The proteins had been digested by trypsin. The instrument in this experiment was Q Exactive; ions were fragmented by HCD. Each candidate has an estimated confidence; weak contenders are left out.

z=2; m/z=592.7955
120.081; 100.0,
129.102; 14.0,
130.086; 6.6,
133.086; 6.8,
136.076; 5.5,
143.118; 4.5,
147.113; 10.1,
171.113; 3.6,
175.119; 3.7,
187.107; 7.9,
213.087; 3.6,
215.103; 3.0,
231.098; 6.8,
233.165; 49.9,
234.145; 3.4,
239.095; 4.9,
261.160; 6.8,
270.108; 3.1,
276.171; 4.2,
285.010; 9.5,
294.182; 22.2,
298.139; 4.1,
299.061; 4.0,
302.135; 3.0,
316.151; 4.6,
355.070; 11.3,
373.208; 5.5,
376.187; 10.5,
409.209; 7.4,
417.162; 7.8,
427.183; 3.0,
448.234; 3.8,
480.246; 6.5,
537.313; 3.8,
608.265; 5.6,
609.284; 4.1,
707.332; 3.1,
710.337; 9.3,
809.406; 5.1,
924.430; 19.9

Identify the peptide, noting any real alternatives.
#1 FIDVTEADFK | 99%

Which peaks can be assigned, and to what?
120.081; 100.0 [imm F],
129.102; 14.0 [y1-18],
130.086; 6.6 [y1-17],
133.086; 6.8 [none],
136.076; 5.5 [none],
143.118; 4.5 [none],
147.113; 10.1 [y1],
171.113; 3.6 [none],
175.119; 3.7 [none],
187.107; 7.9 [int. DV-28],
213.087; 3.6 [int. TE-18],
215.103; 3.0 [int. DV],
231.098; 6.8 [int. TE],
233.165; 49.9 [a2],
234.145; 3.4 [none],
239.095; 4.9 [none],
261.160; 6.8 [b2],
270.108; 3.1 [none],
276.171; 4.2 [y2-18],
285.010; 9.5 [none],
294.182; 22.2 [y2],
298.139; 4.1 [int. DVT-18],
299.061; 4.0 [none],
302.135; 3.0 [int. TEA],
316.151; 4.6 [int. DVT],
355.070; 11.3 [none],
373.208; 5.5 [none],
376.187; 10.5 [b3],
409.209; 7.4 [y3],
417.162; 7.8 [int. TEAD],
427.183; 3.0 [none],
448.234; 3.8 [none],
480.246; 6.5 [y4],
537.313; 3.8 [none],
608.265; 5.6 [none],
609.284; 4.1 [y5],
707.332; 3.1 [none],
710.337; 9.3 [y6],
809.406; 5.1 [y7],
924.430; 19.9 [y8]

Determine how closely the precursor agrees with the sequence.
Calculation gives m/z 592.7953, hence an error of +0.3 ppm.

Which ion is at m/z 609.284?
Identity of m/z 609.284: y5 - the last 5 residues (EADFK), charge 1+.

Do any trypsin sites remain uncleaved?
Missed cleavages: none.